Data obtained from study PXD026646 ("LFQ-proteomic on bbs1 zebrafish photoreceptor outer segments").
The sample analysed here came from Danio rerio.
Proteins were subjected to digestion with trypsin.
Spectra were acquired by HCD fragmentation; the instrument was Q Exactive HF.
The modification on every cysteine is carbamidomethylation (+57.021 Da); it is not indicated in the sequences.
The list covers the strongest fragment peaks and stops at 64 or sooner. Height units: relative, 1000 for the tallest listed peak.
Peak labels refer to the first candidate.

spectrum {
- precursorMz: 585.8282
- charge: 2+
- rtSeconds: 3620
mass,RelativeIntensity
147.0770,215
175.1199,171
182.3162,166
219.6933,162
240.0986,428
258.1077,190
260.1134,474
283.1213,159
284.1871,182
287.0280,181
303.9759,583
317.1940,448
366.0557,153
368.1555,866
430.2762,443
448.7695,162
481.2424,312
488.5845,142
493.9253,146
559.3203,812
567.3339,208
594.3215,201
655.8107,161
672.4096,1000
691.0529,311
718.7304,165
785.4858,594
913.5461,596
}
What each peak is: {"672.41": "y6", "368.16": "b3-18", "559.32": "y5", "913.55": "y8", "785.49": "y7", "317.19": "y3", "430.28": "y4", "240.10": "b2-18", "481.24": "b4-18", "594.32": "b5-18", "258.11": "b2", "175.12": "y1", "448.77": "y8-17(2+)"}
Putative peptide: EQQLLEIAAR [0.99]
Formula: C50H87N15O17
Calculated mass: 1169.6404 Da
Mass error: +1.2 ppm
Backbone bonds with an ion: 7 of 9
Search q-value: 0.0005
Residues whose order the peaks leave open: E1-Q2